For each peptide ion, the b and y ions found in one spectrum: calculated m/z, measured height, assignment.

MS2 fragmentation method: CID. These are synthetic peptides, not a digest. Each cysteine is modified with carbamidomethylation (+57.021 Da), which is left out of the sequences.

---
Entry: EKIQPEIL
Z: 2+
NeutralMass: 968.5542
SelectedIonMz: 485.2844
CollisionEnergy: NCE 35
mz_values: [245.19, 258.14, 371.23, 419.74, 471.28, 499.29, 599.34, 712.42, 725.38, 838.47]
intensity_values: [70, 10, 20, 180, 999, 320, 30, 50, 50, 130]
label: ["y2", "b2", "b3", "b7^2", "y4", "b4", "y5", "y6", "b6", "b7"]

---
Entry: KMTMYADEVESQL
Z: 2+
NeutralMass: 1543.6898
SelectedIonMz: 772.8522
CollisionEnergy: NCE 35
mz_values: [260.14, 347.19, 361.19, 476.24, 492.23, 535.24, 575.30, 599.76, 643.28, 655.29, 704.35, 707.30, 726.33, 819.37, 841.36, 890.41, 970.40, 1053.47, 1069.47, 1184.51, 1198.51, 1285.56, 1413.60]
intensity_values: [70, 130, 40, 100, 180, 40, 130, 130, 240, 300, 80, 999, 340, 90, 190, 160, 280, 180, 729, 40, 659, 290, 20]
label: ["b2", "y3", "b3", "y4", "b4", "b9^2", "y5", "b10^2", "b11^2", "b5", "y6", "b12^2", "b6", "y7", "b7", "y8", "b8", "y9", "b9", "y10", "b10", "y11", "b12"]

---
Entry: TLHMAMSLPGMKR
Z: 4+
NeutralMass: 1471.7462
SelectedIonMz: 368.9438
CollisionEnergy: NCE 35
mz_values: [175.12, 215.14, 242.12, 246.14, 263.49, 277.64, 294.67, 303.21, 307.17, 330.85, 343.16, 351.21, 352.20, 374.53, 386.68, 394.73, 420.21, 434.25, 443.22, 457.91, 460.25, 483.24, 491.28, 495.76, 554.28, 561.29, 588.33]
intensity_values: [42, 42, 31, 10, 177, 94, 406, 10, 94, 21, 52, 323, 219, 10, 21, 874, 572, 21, 42, 999, 603, 31, 21, 239, 94, 83, 114]
label: ["y1", "b2", "b4^2", "y4^2", "y7^3", "b5^2", "y5^2", "y2", "y8^3", "y9^3", "b6^2", "y6^2", "b3", "y10^3", "b7^2", "y7^2", "y11^3", "y3", "b8^2", "y12^3", "y8^2", "b4", "y4", "y9^2", "b5", "y10^2", "y5"]

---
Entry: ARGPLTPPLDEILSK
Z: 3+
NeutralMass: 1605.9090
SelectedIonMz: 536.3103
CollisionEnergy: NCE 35
mz_values: [298.68, 347.23, 395.73, 452.27, 495.30, 506.29, 509.79, 556.81, 596.35, 687.39, 704.38, 914.52, 1011.57]
intensity_values: [30, 40, 10, 20, 20, 999, 30, 10, 360, 30, 20, 60, 30]
label: ["b6^2", "y3", "b8^2", "b9^2", "b5", "y9^2", "b10^2", "y10^2", "b6", "b13^2", "y6", "y8", "y9"]

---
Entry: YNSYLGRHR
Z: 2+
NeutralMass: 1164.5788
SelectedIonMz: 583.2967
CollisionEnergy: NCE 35
mz_values: [175.12, 278.11, 312.18, 319.70, 365.15, 401.23, 427.71, 444.74, 468.28, 496.24, 501.77, 525.30, 528.21, 638.38, 641.29, 698.31, 801.45, 854.42, 888.48, 991.47, 1002.52]
intensity_values: [310, 160, 210, 20, 80, 80, 20, 180, 140, 80, 80, 190, 60, 100, 30, 20, 40, 360, 100, 999, 10]
label: ["y1", "b2", "y2", "y5^2", "b3", "y6^2", "b7^2", "y7^2", "y3", "b8^2", "y8^2", "y4", "b4", "y5", "b5", "b6", "y6", "b7", "y7", "b8", "y8"]

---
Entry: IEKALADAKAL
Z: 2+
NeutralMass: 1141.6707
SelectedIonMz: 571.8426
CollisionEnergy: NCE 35
mz_values: [203.14, 243.13, 313.70, 331.23, 371.23, 402.27, 406.73, 442.27, 450.78, 470.78, 506.30, 515.30, 517.30, 555.35, 588.34, 626.39, 701.42, 741.41, 772.46, 812.45, 900.55, 940.55, 1011.58]
intensity_values: [70, 20, 60, 80, 110, 509, 50, 290, 170, 100, 999, 250, 140, 330, 170, 140, 220, 500, 360, 320, 50, 290, 10]
label: ["y2", "b2", "b6^2", "y3", "b3", "y4", "b8^2", "b4", "y9^2", "b9^2", "b10^2", "y10^2", "y5", "b5", "y6", "b6", "y7", "b7", "y8", "b8", "y9", "b9", "b10"]

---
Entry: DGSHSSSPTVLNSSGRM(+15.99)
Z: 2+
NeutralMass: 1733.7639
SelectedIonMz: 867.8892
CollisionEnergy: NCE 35
mz_values: [379.18, 397.15, 466.21, 484.18, 553.24, 571.21, 582.79, 626.30, 658.24, 667.28, 669.82, 678.80, 707.32, 738.35, 755.30, 780.37, 781.86, 785.37, 810.38, 856.34, 879.44, 955.41, 980.48, 1068.50, 1077.54, 1164.57, 1182.54, 1251.60, 1269.57, 1338.63]
intensity_values: [30, 30, 60, 50, 90, 50, 10, 10, 110, 130, 30, 20, 20, 100, 20, 160, 90, 250, 999, 20, 20, 110, 20, 100, 310, 180, 30, 130, 20, 130]
label: ["y3", "b4", "y4", "b5", "y5", "b6", "y11^2", "y12^2", "b7", "y6", "y13^2", "b14^2", "b15^2", "y14^2", "b8", "y7", "y15^2", "b16^2", "y16^2", "b9", "y8", "b10", "y9", "b11", "y10", "y11", "b12", "y12", "b13", "y13"]

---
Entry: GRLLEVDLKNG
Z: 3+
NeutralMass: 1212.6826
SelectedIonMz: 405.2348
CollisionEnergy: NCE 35
mz_values: [190.08, 216.13, 220.65, 273.65, 285.17, 318.18, 323.18, 327.21, 334.71, 387.70, 392.22, 431.26, 440.30, 448.76, 512.81, 546.29, 569.34, 578.84, 645.36, 668.41, 783.44]
intensity_values: [20, 40, 30, 260, 200, 170, 539, 40, 999, 240, 539, 310, 130, 220, 40, 779, 480, 10, 120, 130, 20]
label: ["y2", "y4^2", "b4^2", "y5^2", "b5^2", "y3", "y6^2", "b3", "b6^2", "y7^2", "b7^2", "y4", "b4", "b8^2", "b9^2", "y5", "b5", "y10^2", "y6", "b6", "b7"]

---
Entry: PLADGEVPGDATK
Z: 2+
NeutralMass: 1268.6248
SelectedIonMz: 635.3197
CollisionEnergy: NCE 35
mz_values: [211.14, 248.16, 282.18, 319.20, 344.19, 397.21, 408.71, 434.22, 454.23, 491.25, 494.73, 530.25, 583.27, 586.79, 588.30, 682.34, 687.37, 779.39, 816.41, 873.43, 951.44, 988.46, 1022.48, 1059.50, 1123.53, 1172.58]
intensity_values: [126, 21, 105, 84, 63, 326, 21, 21, 84, 32, 42, 32, 242, 53, 999, 494, 305, 53, 84, 463, 126, 294, 42, 652, 42, 42]
label: ["b2", "y2", "b3", "y3", "y7^2", "b4", "y8^2", "y4", "b5", "y5", "y10^2", "y11^2", "b6", "y12^2", "y6", "b7", "y7", "b8", "y8", "y9", "b10", "y10", "b11", "y11", "b12", "y12"]

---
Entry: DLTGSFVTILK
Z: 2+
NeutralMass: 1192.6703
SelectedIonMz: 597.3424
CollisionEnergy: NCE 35
mz_values: [229.12, 260.20, 330.17, 373.28, 387.19, 474.33, 483.29, 539.83, 573.40, 621.29, 720.36, 807.50, 821.40, 864.52, 934.49, 965.57, 1047.57]
intensity_values: [250, 60, 180, 80, 20, 470, 300, 20, 120, 40, 310, 110, 60, 549, 80, 999, 130]
label: ["b2", "y2", "b3", "y3", "b4", "y4", "y9^2", "y10^2", "y5", "b6", "b7", "y7", "b8", "y8", "b9", "y9", "b10"]

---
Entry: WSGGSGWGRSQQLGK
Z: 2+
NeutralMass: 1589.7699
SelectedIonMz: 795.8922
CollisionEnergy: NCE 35
mz_values: [317.22, 331.14, 388.16, 408.74, 437.25, 445.28, 466.21, 475.19, 509.73, 530.29, 532.22, 558.80, 573.34, 602.32, 630.83, 637.79, 659.34, 660.37, 694.33, 702.85, 718.29, 722.84, 775.32, 816.47, 873.49, 931.42, 1018.45, 1059.57, 1116.59, 1146.51, 1203.62, 1260.64, 1274.57, 1317.67, 1387.65, 1444.67]
intensity_values: [243, 81, 27, 81, 54, 162, 54, 81, 162, 162, 135, 162, 216, 216, 297, 189, 675, 405, 324, 999, 297, 459, 189, 108, 567, 405, 162, 162, 270, 351, 81, 108, 405, 162, 459, 162]
label: ["y3", "b3", "b4", "y7^2", "y8^2", "y4", "b9^2", "b5", "b10^2", "y9^2", "b6", "y10^2", "y5", "y11^2", "y12^2", "b12^2", "y13^2", "y6", "b13^2", "y14^2", "b7", "b14^2", "b8", "y7", "y8", "b9", "b10", "y9", "y10", "b11", "y11", "y12", "b12", "y13", "b13", "b14"]

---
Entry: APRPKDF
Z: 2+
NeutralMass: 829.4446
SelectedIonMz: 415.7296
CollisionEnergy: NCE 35
mz_values: [166.09, 169.10, 275.68, 281.11, 325.20, 331.68, 333.19, 380.21, 409.21, 506.26, 550.35, 662.36, 665.37, 759.41]
intensity_values: [160, 20, 80, 250, 190, 30, 999, 440, 500, 160, 639, 90, 300, 50]
label: ["y1", "b2", "b5^2", "y2", "b3", "y5^2", "b6^2", "y6^2", "y3", "y4", "b5", "y5", "b6", "y6"]

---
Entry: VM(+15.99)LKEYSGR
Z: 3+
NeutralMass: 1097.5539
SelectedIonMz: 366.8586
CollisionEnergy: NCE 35
mz_values: [160.09, 175.12, 232.14, 241.62, 244.65, 247.11, 309.17, 319.17, 360.20, 390.70, 426.73, 434.22, 482.24, 488.29, 500.25, 611.28, 617.33]
intensity_values: [11, 11, 125, 125, 23, 159, 79, 375, 68, 125, 999, 23, 204, 23, 863, 193, 45]
label: ["y3^2", "y1", "y2", "y4^2", "b4^2", "b2", "b5^2", "y3", "b3", "b6^2", "y7^2", "b7^2", "y4", "b4", "y8^2", "y5", "b5"]

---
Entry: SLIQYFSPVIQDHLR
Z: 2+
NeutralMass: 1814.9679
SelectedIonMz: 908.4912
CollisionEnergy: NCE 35
mz_values: [288.20, 314.21, 425.26, 440.75, 442.27, 489.28, 532.80, 540.29, 605.33, 606.33, 668.35, 687.86, 752.40, 764.89, 781.43, 808.43, 821.44, 839.43, 864.98, 880.50, 936.48, 977.55, 1035.55, 1064.58, 1148.64, 1211.65, 1276.69, 1374.72, 1391.72, 1502.78, 1528.78, 1641.86]
intensity_values: [30, 40, 170, 40, 70, 30, 40, 140, 130, 120, 280, 70, 330, 20, 220, 270, 100, 160, 120, 230, 60, 999, 60, 869, 70, 739, 40, 340, 40, 60, 30, 50]
label: ["y2", "b3", "y3", "y7^2", "b4", "y8^2", "y9^2", "y4", "b5", "y10^2", "y5", "y11^2", "b6", "b13^2", "y6", "y13^2", "b14^2", "b7", "y14^2", "y7", "b8", "y8", "b9", "y9", "b10", "y10", "b11", "y11", "b12", "y12", "b13", "b14"]